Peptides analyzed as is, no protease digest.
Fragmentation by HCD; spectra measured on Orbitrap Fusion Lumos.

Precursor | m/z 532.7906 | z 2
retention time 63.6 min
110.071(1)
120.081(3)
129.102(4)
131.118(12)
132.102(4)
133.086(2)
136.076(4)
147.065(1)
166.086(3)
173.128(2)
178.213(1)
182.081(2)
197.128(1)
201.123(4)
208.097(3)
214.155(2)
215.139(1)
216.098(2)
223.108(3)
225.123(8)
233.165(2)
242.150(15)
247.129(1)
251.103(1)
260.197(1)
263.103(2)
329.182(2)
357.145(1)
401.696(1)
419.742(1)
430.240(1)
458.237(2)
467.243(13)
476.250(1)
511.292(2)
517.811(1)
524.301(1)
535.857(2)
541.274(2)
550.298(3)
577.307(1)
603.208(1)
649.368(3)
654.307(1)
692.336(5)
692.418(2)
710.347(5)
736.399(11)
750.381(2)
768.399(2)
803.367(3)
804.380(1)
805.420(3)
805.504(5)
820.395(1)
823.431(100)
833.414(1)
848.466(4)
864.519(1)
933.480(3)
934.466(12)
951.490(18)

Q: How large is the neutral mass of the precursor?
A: The calculation (m/z − 1.00728) × 2 returns 1063.567 Da.

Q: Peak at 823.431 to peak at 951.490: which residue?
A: Taking the difference yields 128.059, in agreement with glutamine (Q), residue mass 128.059.

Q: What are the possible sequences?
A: IQSSVRFDL (99%)

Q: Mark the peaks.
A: 823.431: y7; 951.490: y8; 242.150: b2; 467.243: b8^2; 934.466: y8-17; 736.399: y6; 225.123: b2-17; 132.102: y1; 933.480: b8; 550.298: y4; 120.081: immonium F; 649.368: y5; 805.420: y7-18; 263.103: int(FD); 458.237: b8-18^2; 329.182: b3; 216.098: int(QS); 214.155: a2; 476.250: y8^2; 430.240: int(SSVR); 247.129: y2

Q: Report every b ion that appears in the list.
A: b2, b3 and b8.

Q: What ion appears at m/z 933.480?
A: Identity of m/z 933.480: b8 - the first 8 residues (IQSSVRFD), charge 1+.

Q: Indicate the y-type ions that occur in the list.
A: y1, y2, y4, y5, y6, y7 and y8.